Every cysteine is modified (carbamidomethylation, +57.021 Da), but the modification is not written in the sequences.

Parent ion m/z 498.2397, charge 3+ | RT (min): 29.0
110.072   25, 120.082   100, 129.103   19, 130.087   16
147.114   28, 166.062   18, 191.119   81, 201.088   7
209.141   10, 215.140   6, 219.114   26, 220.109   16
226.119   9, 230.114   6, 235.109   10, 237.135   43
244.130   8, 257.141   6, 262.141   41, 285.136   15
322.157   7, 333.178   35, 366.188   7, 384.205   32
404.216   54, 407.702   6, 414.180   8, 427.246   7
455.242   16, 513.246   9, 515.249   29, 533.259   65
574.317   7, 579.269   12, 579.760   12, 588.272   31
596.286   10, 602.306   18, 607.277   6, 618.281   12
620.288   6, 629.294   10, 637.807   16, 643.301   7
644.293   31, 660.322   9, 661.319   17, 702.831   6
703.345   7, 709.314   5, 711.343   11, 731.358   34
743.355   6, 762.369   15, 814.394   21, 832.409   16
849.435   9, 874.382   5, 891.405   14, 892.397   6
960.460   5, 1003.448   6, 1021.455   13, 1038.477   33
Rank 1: AFVHFETQEAADK
Match probability: 99%
Theoretical neutral mass: 1491.6994 Da
Intensity explained: 87%
Cleavages seen: 12 of 12
Protein: Polyadenylate-binding protein 4 (PABPC4, Q13310)
Protein's organism: Homo sapiens
Neutral mass: 1491.697 Da
What each peak is: 120.082 imm(F), 191.119 a2, 533.259 y5, 404.216 y4, 237.135 int(VH), 262.141 y2, 333.178 y3, 731.358 b6, 1038.477 y9, 384.205 int(FVH), 588.272 y10^2+, 644.293 y6-17, 515.249 y5-18, 147.114 y1, 219.114 b2, 110.072 imm(H), 814.394 b7-18, 129.103 y1-18, 602.306 b5, 661.319 y6, 455.242 b4, 637.807 y11^2+, 130.087 y1-17, 832.409 b7, 285.136 int(HF), 762.369 y7, 891.405 y8, 1021.455 y9-17, 579.760 y10-17^2+, 579.269 y10-18^2+, 711.343 y12^2+, 629.294 y11-17^2+, 209.141 int(VH-28), 513.246 int(VHFE), 244.130 y2-18, 414.180 int(HFE), 201.088 int(EA), 322.157 y6-18^2+, 427.246 a4, 574.317 a5, 702.831 y12-17^2+, 230.114 int(TQ), 407.702 b7-18^2+, 257.141 int(HF-28), 874.382 y8-17, 960.460 b8

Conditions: This one is from Homo sapiens. Which fragmentation method? HCD.